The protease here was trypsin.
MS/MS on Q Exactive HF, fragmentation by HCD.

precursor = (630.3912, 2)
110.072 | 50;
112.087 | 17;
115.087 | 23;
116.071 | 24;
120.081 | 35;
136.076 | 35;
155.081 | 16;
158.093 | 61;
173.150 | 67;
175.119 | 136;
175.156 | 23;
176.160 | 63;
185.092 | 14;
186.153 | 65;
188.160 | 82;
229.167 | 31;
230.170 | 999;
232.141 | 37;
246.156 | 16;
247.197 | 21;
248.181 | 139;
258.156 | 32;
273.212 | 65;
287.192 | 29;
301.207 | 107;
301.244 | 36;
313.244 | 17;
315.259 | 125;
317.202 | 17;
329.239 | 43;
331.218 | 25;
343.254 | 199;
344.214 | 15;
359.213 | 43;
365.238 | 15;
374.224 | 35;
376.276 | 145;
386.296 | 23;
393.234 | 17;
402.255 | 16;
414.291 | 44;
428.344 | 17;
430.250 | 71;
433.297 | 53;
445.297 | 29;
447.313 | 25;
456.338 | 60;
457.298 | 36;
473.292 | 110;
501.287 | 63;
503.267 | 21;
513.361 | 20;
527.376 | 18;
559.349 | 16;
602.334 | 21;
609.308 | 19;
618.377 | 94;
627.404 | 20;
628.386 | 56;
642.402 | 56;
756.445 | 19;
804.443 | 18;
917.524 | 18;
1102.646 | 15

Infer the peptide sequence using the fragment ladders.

Given a precursor m/z of 630.3912 and a charge of 2+, the neutral mass equals 1258.768 Da.

Reading the y ions from the C-terminus, with water plus a proton (19.018) as the start:
y1 376.276: +357.258 = K(+229.16)
y2 433.297: +57.021 = G
y 618.377: +185.080 = possibly A + N, or G + Q (order not shown)
y 804.443: +186.066 = possibly W, or A + D, or E + G (order not shown)
y 917.524: +113.081 = L/I
Gap between the last y ion and the whole peptide (MH+): 342.25 = L/I with the terminal +229.16

Series: b; read from: N-terminus; start: a proton (1.007):
b1 343.254: +342.247 = L/I with the terminal +229.16
b2 456.338: +113.084 = L/I
b3 527.376: +71.038 = A
b4 642.402: +115.026 = D
b 756.445: +114.043 = tentatively N, or G + G
Mass difference, last b ion to MH+ minus H2O: 485.32 = possibly K(+229.16) + Q (order not shown)

b 756.445 plus y 433.297 differs from the neutral mass plus two protons by 71.04 = A

What the steps support is [TMT6plex]-LLAD<114.043>AGK[TMT6plex]; they leave the rest open. Each L may be isoleucine.

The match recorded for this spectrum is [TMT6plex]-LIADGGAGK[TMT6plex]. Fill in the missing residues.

GG accounts for the 114.043 gap (calc. 114.043).
Its calculated mass is 1258.765 Da, and the precursor gives 1258.768.

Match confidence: 0.99
Annotation: 230.170 = tag ion, 343.254 = b1, 376.276 = y1, 315.259 = a1, 618.377 = y5, 456.338 = b2, 642.402 = b4, 433.297 = y2, 756.445 = b6, 527.376 = b3, 917.524 = y8, 804.443 = y7, 428.344 = a2